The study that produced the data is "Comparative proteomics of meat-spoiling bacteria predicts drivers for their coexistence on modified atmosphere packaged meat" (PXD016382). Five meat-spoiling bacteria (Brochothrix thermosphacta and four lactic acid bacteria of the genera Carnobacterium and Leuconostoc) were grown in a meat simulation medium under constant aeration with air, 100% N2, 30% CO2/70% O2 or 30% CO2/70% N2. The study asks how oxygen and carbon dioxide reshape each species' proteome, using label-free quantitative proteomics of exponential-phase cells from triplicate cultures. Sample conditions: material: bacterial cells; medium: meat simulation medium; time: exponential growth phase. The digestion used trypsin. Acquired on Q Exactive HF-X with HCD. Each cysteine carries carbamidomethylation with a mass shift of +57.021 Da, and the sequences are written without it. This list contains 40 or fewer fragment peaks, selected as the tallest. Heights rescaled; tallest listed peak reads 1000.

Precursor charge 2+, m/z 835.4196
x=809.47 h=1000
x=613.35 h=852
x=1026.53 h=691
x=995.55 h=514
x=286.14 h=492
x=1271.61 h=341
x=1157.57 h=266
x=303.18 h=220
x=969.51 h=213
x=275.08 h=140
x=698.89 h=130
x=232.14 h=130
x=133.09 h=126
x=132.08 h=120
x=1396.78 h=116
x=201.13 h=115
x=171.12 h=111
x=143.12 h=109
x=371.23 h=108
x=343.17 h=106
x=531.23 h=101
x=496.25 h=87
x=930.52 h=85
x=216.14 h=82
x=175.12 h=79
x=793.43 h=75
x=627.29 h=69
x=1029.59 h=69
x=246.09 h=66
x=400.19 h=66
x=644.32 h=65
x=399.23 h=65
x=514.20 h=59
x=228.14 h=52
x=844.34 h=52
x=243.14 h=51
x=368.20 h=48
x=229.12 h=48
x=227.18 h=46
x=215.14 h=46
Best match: GIDINMGCPVPNVAGR - very strong, 99%
Mods: only the fixed ones | Calculated mass: 1668.8076 Da | Error: +10.2 ppm | Bonds covered: 11 of 15 | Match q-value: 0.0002
Annotated peaks: 143.12 is a2, 171.12 is b2, 175.12 is y1, 201.13 is int(ID-CO), 228.14 is int(IN), 229.12 is int(ID), 232.14 is y2, 246.09 is int(NM), 286.14 is b3, 303.18 is y3, 343.17 is int(DIN), 371.23 is a4, 399.23 is b4, 496.25 is b5-NH3, 613.35 is y6, 627.29 is b6-NH3, 644.32 is b6, 809.47 is y8, 844.34 is b8-NH3, 969.51 is y9, 1026.53 is y10, 1157.57 is y11, 1271.61 is y12